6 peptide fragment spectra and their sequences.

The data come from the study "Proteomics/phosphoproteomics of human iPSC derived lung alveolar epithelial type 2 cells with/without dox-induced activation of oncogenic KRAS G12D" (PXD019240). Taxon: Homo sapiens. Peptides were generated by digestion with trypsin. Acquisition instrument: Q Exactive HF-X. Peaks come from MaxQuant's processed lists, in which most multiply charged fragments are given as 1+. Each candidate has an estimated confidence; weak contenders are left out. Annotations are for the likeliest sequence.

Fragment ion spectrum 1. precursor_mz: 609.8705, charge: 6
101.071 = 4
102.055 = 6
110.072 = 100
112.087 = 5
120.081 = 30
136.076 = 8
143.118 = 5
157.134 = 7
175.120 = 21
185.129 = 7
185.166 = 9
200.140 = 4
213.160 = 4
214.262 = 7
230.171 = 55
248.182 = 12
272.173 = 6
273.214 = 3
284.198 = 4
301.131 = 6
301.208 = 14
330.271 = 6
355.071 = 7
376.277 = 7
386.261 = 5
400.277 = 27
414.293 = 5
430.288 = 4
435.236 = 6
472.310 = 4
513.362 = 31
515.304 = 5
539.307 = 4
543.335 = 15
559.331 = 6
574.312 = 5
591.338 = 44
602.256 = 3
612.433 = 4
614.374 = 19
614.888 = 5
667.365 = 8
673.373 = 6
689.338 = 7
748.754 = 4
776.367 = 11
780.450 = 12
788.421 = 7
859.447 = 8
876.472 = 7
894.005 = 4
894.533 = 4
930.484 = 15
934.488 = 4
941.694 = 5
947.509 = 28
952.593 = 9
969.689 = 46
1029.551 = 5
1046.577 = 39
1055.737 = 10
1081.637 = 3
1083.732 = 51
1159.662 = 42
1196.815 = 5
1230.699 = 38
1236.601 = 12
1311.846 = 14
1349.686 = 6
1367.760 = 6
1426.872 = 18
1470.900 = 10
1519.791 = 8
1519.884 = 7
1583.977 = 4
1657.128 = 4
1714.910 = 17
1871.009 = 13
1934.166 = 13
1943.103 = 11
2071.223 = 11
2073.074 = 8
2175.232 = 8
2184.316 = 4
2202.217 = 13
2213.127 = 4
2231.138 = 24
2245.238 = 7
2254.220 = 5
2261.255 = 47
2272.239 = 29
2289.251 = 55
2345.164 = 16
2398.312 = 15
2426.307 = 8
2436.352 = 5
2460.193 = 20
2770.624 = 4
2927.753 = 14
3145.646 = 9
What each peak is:
* 175.120 = y(1)
* 952.593 = y(6)
* 1081.637 = y(7)
* 1519.884 = y(11)
* 1934.166 = y(13)
* 2071.223 = y(14)
* 2184.316 = y(15)
* 2927.753 = y(20)
* 301.208 = b(1)
* 414.293 = b(2)
* 543.335 = b(3)
* 614.374 = b(4)
* 614.888 = b(8)++
* 1470.900 = b(10)
* 1583.977 = b(11)
* 273.214 = a(1)
* 102.055 = imm. E
* 110.072 = imm. H
* 112.087 = imm. R-NH3
* 230.171 = cleaved tag
Likeliest peptide: (tmt)-AIEALSGK(tmt)IELHGK(tmt)PIEVEHSVPK(tmt)R (0.99)
Precursor mass error: -0.3 ppm
Matched intensity: 24%
Cleavages seen: 13 of 24
Organism: Homo sapiens

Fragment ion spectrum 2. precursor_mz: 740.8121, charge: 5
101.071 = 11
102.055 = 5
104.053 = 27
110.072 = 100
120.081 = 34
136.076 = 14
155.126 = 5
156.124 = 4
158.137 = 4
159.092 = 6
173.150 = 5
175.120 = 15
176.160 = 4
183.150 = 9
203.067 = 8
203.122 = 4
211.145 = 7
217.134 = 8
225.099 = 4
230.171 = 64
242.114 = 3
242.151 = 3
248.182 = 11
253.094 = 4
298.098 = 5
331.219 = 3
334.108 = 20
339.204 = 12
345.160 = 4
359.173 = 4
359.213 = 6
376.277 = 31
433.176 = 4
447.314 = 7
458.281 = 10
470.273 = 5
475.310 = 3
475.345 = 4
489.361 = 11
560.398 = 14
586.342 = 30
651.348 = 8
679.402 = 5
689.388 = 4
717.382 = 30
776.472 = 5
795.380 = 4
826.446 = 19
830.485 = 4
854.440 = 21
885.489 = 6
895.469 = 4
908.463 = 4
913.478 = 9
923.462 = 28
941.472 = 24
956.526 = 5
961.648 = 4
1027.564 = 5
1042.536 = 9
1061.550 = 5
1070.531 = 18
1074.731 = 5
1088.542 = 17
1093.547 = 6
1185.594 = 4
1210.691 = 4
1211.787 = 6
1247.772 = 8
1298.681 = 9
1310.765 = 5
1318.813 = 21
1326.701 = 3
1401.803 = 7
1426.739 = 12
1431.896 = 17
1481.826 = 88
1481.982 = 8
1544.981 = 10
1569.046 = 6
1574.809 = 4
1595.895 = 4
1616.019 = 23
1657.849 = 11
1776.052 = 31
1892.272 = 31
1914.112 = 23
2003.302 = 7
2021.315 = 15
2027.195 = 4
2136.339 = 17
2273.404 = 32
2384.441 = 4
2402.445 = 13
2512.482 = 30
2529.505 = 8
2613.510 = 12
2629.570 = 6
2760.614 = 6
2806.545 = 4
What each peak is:
* 376.277 = y(1)
* 447.314 = y(2)
* 560.398 = y(3)
* 776.472 = y(5)
* 1247.772 = y(7)
* 1318.813 = y(8)
* 1431.896 = y(9)
* 1544.981 = y(10)
* 1616.019 = y(11)
* 1776.052 = y(12)
* 359.213 = b(1)
* 458.281 = b(2)
* 586.342 = b(3)
* 717.382 = b(4)
* 854.440 = b(5)
* 941.472 = b(6)
* 1088.542 = b(7)
* 1185.594 = b(8)
* 1298.681 = b(9)
* 1426.739 = b(10)
* 923.462 = b(6)-H2O
* 1070.531 = b(7)-H2O
* 331.219 = a(1)
* 689.388 = a(4)
* 826.446 = a(5)
* 913.478 = a(6)
* 183.150 = int(PL-CO)
* 211.145 = int(PL)
* 225.099 = int(HS)
* 242.151 = int(LQ)
* 298.098 = int(HC(cam))
* 339.204 = int(PLQ)
* 345.160 = int(C(cam)AL)
* 359.173 = int(VQM)
* 101.071 = imm. Q
* 102.055 = imm. E
* 104.053 = imm. M
* 110.072 = imm. H
* 120.081 = imm. F
* 230.171 = cleaved tag
Likeliest peptide: (tmt)-EVQMHSFPLQFTLHC(cam)ALLANK(tmt)TDLAK(tmt) (0.99)
Precursor mass error: -0.2 ppm
Matched intensity: 55%
Cleavages seen: 20 of 25
Organism: Homo sapiens

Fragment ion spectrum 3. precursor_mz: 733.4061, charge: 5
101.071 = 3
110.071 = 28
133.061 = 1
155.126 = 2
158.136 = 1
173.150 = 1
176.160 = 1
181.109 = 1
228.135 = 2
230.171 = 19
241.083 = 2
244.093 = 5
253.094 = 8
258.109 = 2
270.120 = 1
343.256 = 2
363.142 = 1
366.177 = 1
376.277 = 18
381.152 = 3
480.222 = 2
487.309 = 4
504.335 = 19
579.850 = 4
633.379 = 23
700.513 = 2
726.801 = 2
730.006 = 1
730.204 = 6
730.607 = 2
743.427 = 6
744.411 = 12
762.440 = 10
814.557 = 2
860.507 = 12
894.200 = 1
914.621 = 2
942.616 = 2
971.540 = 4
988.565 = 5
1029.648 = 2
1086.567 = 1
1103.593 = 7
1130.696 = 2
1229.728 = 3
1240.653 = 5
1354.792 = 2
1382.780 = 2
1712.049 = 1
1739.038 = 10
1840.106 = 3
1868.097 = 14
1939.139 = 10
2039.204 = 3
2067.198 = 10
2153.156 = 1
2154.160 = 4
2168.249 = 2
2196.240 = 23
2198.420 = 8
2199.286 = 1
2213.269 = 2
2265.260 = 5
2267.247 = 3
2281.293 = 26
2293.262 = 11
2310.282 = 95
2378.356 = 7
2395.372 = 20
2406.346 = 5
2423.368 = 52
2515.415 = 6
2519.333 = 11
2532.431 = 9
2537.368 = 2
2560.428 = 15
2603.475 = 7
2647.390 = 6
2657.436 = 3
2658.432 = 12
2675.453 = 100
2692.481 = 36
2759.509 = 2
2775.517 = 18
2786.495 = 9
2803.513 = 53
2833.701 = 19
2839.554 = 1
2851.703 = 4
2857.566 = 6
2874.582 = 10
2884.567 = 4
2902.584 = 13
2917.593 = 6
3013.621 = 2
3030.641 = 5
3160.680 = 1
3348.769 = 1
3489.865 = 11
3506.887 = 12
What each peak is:
* 376.277 = y(1)
* 504.335 = y(2)
* 633.379 = y(3)
* 860.507 = y(5)
* 988.565 = y(6)
* 1103.593 = y(7)
* 1240.653 = y(8)
* 343.256 = b(1)
* 700.513 = b(2)
* 814.557 = b(3)
* 942.616 = b(4)
* 1029.648 = b(5)
* 579.850 = b(6)++
* 1382.780 = b(8)
* 1868.097 = b(10)
* 1939.139 = b(11)
* 2067.198 = b(12)
* 2196.240 = b(13)
* 2310.282 = b(14)
* 2423.368 = b(15)
* 2560.428 = b(16)
* 2675.453 = b(17)
* 2803.513 = b(18)
* 2902.584 = b(19)
* 3030.641 = b(20)
* 487.309 = y(2)-NH3
* 743.427 = y(4)-H2O
* 744.411 = y(4)-NH3
* 971.540 = y(6)-NH3
* 1086.567 = y(7)-NH3
* 2293.262 = b(14)-NH3
* 2406.346 = b(15)-NH3
* 2657.436 = b(17)-H2O
* 2658.432 = b(17)-NH3
* 2786.495 = b(18)-NH3
* 2884.567 = b(19)-H2O
* 3013.621 = b(20)-NH3
* 914.621 = a(4)
* 1354.792 = a(8)
* 1840.106 = a(10)
* 2039.204 = a(12)
* 2168.249 = a(13)
* 2395.372 = a(15)
* 2532.431 = a(16)
* 2775.517 = a(18)
* 2874.582 = a(19)
* 730.006 = prec-NH3^5
* 228.135 = int(NL)
* 244.093 = int(EN)
* 253.094 = int(HD)
* 258.109 = int(QE)
* 366.177 = int(LHD)
* 381.152 = int(HDQ)
* 480.222 = int(NLHD)
* 101.071 = imm. Q
* 110.071 = imm. H
* 230.171 = cleaved tag
Likeliest peptide: (tmt)-LK(tmt)NQSESHK(tmt)QAQENLHDQVQEQK(tmt) (0.99)
Precursor mass error: -0.2 ppm
Matched intensity: 74%
Cleavages seen: 20 of 22
Organism: Homo sapiens

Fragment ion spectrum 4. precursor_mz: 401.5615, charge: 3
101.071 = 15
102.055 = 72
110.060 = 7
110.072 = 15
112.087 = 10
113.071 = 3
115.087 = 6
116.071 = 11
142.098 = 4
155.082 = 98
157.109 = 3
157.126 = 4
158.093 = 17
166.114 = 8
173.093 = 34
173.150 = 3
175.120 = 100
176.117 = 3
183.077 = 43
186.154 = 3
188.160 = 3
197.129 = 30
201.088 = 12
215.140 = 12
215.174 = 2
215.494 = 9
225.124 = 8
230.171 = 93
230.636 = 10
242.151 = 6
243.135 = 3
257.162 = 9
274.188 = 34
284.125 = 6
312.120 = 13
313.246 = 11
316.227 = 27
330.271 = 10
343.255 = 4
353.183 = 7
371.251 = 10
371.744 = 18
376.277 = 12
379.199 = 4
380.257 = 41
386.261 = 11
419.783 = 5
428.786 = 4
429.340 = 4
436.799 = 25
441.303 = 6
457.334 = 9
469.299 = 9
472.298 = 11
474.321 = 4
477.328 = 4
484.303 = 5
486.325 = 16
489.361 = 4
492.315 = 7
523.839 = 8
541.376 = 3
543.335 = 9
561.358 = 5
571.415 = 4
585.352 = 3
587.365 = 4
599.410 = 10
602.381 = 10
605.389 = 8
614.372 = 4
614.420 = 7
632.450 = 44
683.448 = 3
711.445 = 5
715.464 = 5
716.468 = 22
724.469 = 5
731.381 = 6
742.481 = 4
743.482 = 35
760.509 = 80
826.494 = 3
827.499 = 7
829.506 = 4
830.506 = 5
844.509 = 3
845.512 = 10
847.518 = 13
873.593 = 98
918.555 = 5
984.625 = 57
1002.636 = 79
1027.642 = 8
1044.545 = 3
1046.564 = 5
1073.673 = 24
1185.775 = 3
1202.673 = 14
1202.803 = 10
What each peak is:
* 175.120 = y(1)
* 166.114 = y(2)++
* 230.636 = y(3)++
* 731.381 = y(6)
* 343.255 = b(1)
* 472.298 = b(2)
* 543.335 = b(3)
* 614.372 = b(4)
* 157.109 = y(1)-H2O
* 158.093 = y(1)-NH3
* 1202.673 = prec
* 102.055 = imm. E
* 112.087 = imm. R-NH3
* 230.171 = cleaved tag
Likeliest peptide: (tmt)-LEAAEERR (0.90)
Precursor mass error: +0.7 ppm
Matched intensity: 22%
Cleavages seen: 7 of 7

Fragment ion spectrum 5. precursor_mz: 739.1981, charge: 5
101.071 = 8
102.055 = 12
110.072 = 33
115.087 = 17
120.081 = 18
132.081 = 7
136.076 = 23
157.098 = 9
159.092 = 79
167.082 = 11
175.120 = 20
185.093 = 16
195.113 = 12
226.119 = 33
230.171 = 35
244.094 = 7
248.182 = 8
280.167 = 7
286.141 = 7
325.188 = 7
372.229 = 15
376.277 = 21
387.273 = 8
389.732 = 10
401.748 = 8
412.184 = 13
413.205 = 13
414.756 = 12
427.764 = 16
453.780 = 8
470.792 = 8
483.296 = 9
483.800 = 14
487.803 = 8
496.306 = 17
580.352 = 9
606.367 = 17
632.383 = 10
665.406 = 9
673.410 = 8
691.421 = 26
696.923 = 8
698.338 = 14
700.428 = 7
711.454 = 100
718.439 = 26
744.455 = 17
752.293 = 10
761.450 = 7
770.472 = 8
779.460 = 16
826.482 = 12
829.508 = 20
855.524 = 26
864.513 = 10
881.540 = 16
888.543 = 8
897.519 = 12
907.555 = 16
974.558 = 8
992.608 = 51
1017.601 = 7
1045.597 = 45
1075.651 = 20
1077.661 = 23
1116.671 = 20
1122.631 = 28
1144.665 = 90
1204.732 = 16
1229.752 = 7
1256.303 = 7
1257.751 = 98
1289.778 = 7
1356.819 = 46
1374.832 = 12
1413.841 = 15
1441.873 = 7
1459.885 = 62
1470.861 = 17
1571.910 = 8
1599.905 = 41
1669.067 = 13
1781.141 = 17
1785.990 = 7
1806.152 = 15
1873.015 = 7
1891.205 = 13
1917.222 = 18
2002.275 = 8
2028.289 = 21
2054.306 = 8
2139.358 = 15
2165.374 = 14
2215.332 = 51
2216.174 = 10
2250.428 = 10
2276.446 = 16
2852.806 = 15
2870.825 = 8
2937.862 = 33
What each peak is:
* 175.120 = y(1)
* 387.273 = y(3)
* 711.454 = y(6)
* 826.482 = y(7)
* 897.519 = y(8)
* 1122.631 = y(10)
* 974.558 = b(4)
* 1045.597 = b(5)
* 1144.665 = b(6)
* 1257.751 = b(7)
* 1356.819 = b(8)
* 1413.841 = b(9)
* 1470.861 = b(10)
* 1599.905 = b(11)
* 1785.990 = b(12)
* 1873.015 = b(13)
* 1017.601 = a(5)
* 1116.671 = a(6)
* 1229.752 = a(7)
* 1571.910 = a(11)
* 244.094 = int(GGE)
* 286.141 = int(LDG)
* 325.188 = int(PQV)
* 412.184 = int(DPQA)
* 413.205 = int(PSLD)
* 101.071 = imm. Q
* 102.055 = imm. E
* 159.092 = imm. W
* 230.171 = cleaved tag
Likeliest peptide: (tmt)-K(tmt)EEEAVLVGGEWSPSLDGLDPQADPQVLVR (0.99)
Precursor mass error: +0.8 ppm
Matched intensity: 41%
Cleavages seen: 16 of 29
Organism: Homo sapiens

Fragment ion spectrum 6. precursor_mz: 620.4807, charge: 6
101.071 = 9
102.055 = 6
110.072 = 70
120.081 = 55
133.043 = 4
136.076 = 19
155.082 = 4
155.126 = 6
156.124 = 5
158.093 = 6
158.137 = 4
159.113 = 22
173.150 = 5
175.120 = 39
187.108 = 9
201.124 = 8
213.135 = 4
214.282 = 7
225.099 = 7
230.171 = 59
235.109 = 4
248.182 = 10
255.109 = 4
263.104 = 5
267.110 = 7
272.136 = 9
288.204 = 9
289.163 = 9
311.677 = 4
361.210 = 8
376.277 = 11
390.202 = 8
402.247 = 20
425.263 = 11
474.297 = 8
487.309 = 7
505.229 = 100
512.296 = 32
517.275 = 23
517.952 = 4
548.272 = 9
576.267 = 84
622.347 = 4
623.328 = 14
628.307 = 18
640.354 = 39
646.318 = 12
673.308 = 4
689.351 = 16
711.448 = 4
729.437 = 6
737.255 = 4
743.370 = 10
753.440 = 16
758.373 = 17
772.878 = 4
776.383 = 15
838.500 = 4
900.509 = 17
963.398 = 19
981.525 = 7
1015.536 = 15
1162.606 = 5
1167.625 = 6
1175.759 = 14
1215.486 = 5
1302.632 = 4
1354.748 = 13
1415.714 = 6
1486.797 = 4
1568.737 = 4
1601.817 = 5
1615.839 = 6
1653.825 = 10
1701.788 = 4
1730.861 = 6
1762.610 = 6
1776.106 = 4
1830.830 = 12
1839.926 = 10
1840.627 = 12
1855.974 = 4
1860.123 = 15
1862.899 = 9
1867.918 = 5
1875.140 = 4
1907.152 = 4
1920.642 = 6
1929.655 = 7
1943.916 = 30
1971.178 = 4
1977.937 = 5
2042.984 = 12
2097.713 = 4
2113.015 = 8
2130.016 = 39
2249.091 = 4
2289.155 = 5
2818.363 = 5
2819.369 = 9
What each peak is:
* 175.120 = y(1)
* 288.204 = y(2)
* 425.263 = y(3)
* 213.135 = y(3)++
* 512.296 = y(4)
* 640.354 = y(5)
* 753.440 = y(6)
* 900.509 = y(7)
* 1015.536 = y(8)
* 1162.606 = y(9)
* 1862.899 = y(14)
* 1977.937 = y(15)
* 390.202 = b(1)
* 505.229 = b(2)
* 576.267 = b(3)
* 689.351 = b(4)
* 776.383 = b(5)
* 1855.974 = b(12)
* 2818.363 = b(19)
* 158.093 = y(1)-NH3
* 622.347 = y(5)-H2O
* 623.328 = y(5)-NH3
* 311.677 = y(5)-H2O++
* 758.373 = b(5)-H2O
* 548.272 = a(3)
* 159.113 = int(SV-CO)
* 187.108 = int(SV)
* 201.124 = int(IS)
* 225.099 = int(SH)
* 235.109 = int(FD-CO)
* 263.104 = int(FD)
* 267.110 = int(EH)
* 272.136 = int(RD)
* 487.309 = int(EK(tmt))
* 729.437 = int(LEK(tmt)E)
* 101.071 = imm. Q
* 102.055 = imm. E
* 110.072 = imm. H
* 120.081 = imm. F
* 133.043 = imm. C(cam)
* 136.076 = imm. Y
* 230.171 = cleaved tag
* 2819.369 = b(19) isotope
Likeliest peptide: (tmt)-C(cam)DAISVLEK(tmt)EHDYRDEHFDFIQSHIR (0.99)
Precursor mass error: -0.2 ppm
Matched intensity: 62%
Cleavages seen: 16 of 25
Organism: Homo sapiens